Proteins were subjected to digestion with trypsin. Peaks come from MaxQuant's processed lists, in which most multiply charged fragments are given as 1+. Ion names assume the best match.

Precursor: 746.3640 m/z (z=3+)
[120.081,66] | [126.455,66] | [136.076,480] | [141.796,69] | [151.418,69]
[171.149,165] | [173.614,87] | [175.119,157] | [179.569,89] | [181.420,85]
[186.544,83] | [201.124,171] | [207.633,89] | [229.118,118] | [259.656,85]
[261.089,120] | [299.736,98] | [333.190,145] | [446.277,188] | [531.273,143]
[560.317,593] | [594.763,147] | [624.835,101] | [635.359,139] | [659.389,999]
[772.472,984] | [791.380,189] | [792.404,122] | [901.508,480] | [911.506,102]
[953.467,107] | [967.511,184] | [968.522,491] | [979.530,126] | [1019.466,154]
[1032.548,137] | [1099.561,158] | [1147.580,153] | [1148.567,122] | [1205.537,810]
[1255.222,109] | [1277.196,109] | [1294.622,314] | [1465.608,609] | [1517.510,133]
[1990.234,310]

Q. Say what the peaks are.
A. 659.389 (y6) | 772.472 (y7) | 1205.537 (b11) | 1465.608 (b13) | 560.317 (y5) | 136.076 (Imm-Y) | 901.508 (y8) | 791.380 (b6) | 446.277 (y4) | 201.124 (internal IS) | 175.119 (y1) | 1019.466 (b9) | 1147.580 (y10) | 594.763 (b11-NH3++) | 333.190 (y3) | 1032.548 (y9) | 261.089 (internal ME)

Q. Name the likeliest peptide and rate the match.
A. LRGWYDNGGADMEIVNISAR 99%